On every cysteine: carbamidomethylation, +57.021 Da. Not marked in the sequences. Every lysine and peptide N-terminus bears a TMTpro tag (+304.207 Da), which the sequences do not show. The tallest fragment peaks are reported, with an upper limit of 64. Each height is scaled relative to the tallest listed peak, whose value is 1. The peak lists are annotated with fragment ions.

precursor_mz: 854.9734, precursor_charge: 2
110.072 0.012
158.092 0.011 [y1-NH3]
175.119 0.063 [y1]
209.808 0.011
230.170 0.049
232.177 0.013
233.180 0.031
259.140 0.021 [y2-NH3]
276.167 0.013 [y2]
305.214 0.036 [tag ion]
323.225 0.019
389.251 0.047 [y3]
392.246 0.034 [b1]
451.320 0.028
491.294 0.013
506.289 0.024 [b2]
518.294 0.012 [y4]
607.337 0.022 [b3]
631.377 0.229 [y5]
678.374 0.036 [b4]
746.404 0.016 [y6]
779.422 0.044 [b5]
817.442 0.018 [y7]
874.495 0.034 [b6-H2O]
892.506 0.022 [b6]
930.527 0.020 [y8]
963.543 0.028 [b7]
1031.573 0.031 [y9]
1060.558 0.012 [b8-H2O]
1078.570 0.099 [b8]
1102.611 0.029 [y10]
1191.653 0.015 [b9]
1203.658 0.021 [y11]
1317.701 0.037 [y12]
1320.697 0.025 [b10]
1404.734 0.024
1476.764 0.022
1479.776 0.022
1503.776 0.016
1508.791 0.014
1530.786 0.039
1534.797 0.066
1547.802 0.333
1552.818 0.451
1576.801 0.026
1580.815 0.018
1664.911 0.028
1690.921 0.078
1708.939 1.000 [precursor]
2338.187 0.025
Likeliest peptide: SNTATLADIEITR (99%)
Modified residues: only the fixed ones
Formula: C66[13C]7H126N18[15N]2O26
Precursor error: -0.3 ppm
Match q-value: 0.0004
Species: Python bivittatus

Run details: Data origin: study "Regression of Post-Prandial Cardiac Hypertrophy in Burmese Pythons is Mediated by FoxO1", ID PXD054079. Species: Python bivittatus. Enzymatic digestion was performed using trypsin. The experiment used Q Exactive HF-X as its mass spectrometer. Where isotope peaks gave a fragment's charge, it was converted to its singly charged m/z.